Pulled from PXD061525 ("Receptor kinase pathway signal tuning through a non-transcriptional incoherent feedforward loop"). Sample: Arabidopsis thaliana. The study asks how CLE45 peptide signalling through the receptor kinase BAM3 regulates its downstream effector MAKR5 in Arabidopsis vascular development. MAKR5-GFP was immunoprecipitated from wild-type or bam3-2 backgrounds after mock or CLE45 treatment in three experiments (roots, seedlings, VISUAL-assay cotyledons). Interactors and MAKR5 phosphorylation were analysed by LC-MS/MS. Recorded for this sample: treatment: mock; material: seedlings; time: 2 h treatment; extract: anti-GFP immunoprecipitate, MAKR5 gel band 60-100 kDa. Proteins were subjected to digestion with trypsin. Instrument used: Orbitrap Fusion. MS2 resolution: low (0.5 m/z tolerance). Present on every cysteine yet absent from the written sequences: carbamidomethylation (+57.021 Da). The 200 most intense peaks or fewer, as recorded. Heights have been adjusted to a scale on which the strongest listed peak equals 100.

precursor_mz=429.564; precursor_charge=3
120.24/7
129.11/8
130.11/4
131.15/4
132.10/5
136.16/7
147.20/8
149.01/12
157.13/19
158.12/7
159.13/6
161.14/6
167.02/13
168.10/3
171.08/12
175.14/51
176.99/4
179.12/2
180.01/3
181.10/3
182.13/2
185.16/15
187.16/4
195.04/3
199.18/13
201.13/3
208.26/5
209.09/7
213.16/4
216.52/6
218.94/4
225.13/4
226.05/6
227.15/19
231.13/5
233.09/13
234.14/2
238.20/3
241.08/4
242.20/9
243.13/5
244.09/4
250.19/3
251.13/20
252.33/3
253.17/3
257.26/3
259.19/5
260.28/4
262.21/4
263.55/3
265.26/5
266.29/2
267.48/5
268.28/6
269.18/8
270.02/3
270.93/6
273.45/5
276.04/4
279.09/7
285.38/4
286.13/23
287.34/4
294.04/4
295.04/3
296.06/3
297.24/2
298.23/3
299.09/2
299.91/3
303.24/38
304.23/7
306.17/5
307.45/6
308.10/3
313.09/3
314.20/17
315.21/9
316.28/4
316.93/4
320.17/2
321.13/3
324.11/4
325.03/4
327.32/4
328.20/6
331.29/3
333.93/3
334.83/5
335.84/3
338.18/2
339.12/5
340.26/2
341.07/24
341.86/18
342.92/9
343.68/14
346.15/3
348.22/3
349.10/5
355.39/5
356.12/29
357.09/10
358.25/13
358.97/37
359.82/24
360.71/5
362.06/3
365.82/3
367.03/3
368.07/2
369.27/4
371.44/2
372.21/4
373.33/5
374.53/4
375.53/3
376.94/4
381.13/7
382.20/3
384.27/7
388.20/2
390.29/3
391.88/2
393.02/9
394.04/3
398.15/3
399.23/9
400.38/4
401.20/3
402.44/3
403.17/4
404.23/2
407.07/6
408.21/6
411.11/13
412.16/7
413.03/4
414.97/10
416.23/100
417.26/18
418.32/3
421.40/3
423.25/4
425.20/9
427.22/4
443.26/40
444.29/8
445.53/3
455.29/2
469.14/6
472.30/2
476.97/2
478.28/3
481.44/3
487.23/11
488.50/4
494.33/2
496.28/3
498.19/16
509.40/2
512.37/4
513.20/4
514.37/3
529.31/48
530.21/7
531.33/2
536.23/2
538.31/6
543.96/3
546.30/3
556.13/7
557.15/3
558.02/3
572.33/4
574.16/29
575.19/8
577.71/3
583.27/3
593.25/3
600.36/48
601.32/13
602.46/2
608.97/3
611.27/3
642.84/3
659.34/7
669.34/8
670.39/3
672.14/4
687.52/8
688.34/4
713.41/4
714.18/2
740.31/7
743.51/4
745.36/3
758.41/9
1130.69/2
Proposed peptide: SPEEMLAILQR
Probability: 0.99
Calculated mass: 1285.6700 Da
Intensity explained: 36%
Bond coverage: 8 of 10
Neutral mass: 1285.670 Da
Matched peaks:
- 157.13: a2 or y1-H2O
- 167.02: b2-H2O
- 175.14: y1
- 185.16: b2
- 286.13: a3 or y2-NH3
- 303.24: y2
- 314.20: b3
- 399.23: y3-NH3
- 416.23: y3
- 417.26: y3 isotope
- 425.20: b4-H2O
- 443.26: b4
- 444.29: b4 isotope
- 487.23: y8++
- 529.31: y4
- 530.21: y4 isotope
- 574.16: b5
- 575.19: b5 isotope
- 600.36: y5 or y10++
- 669.34: b6-H2O
- 670.39: b6-H2O isotope
- 758.41: b7